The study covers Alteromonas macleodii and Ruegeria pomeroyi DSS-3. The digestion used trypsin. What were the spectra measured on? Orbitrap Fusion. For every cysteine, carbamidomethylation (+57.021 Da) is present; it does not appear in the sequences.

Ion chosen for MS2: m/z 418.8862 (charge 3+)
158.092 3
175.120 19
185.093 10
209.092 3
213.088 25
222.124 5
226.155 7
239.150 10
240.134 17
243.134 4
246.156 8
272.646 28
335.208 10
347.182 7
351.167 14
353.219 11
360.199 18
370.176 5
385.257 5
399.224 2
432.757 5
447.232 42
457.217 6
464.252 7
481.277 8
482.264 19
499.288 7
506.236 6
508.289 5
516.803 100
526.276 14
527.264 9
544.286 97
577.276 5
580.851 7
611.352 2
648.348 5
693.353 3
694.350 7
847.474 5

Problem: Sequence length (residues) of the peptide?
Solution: The peptide has 11 residues.

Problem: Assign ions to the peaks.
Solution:
y1-NH3: 158.09
y1: 175.12
int. PS: 185.09
int. PD: 213.09
b2-H2O: 239.15
b2-NH3: 240.13
int. IE: 243.13
y2: 246.16
y5 2+: 272.65
b6-H2O 2+: 347.18
b3-NH3: 353.22
y3: 360.20
y7-NH3 2+: 370.18
y4: 447.23
b4-H2O: 481.28
b4-NH3: 482.26
b4: 499.29
y5-H2O: 526.28
y5: 544.29
b6-H2O: 693.35

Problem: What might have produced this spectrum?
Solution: QKIEPDPSNAR
Reliability: 0.99